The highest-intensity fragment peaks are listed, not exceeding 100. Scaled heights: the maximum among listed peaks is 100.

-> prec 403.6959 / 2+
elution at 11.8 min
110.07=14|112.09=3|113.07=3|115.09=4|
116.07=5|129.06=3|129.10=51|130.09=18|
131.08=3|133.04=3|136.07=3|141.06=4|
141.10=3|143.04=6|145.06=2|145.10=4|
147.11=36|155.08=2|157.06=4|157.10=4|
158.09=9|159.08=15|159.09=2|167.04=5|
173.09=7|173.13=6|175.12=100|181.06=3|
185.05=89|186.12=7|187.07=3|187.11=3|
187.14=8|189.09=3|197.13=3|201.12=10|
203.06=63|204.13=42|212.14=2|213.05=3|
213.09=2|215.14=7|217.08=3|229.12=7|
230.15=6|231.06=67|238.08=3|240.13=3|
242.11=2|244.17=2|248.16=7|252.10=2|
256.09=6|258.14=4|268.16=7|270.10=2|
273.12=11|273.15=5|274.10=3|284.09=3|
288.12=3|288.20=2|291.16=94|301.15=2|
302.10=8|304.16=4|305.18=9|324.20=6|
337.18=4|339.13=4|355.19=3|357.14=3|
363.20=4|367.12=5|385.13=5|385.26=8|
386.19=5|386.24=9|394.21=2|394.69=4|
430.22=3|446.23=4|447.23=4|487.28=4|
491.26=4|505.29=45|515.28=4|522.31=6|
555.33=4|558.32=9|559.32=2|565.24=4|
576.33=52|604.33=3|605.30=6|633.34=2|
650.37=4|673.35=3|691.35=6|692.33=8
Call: DDATLSGK
Estimated confidence: 99%
Mods: none
Molecular formula: C32H55N9O15
Calculated mass: 805.3818 Da
Mass error: -5.6 ppm
Intensity explained: 58%
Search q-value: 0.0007
From protein: 28 kDa heat- and acid-stable phosphoprotein (PDAP1, Q13442)
Protein positions: 165-172
Protein's organism: Homo sapiens
Residues the ladder does not order: T4-L5
Ion assignments:
mz,ion
129.10,y1-H2O+
130.09,y1-NH3+
145.06,int SG
145.10,int AT-CO
147.11,y1+
155.08,int AT-H2O
159.08,int DA-CO
173.09,int AT
173.13,int LS-CO
186.12,y2-H2O+
187.07,int DA
187.11,y2-NH3+
187.14,int TL-CO
197.13,int TL-H2O
201.12,int LS
203.06,a2+
204.13,y2+
213.05,b2-H2O+
215.14,int TL
231.06,b2+
240.13,int LSG-H2O
258.14,int LSG
270.10,int DAT-H2O
273.15,y3-H2O+
274.10,a3+
284.09,b3-H2O+
288.12,int DAT
291.16,y3+
302.10,b3+
337.18,y7-H2O++
385.13,b4-H2O+
386.24,y4-H2O+
394.69,p-H2O++
505.29,y5+
558.32,y6-H2O+
576.33,y6+
673.35,y7-H2O+
691.35,y7+

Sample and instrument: Material from Homo sapiens was analysed. Sample details: strain: A549; material: cell lysate immunoprecipitate; extract: anti-FLAG immunoprecipitation. Proteins were subjected to digestion with trypsin. Instrument: Orbitrap Exploris 480; fragmentation: HCD.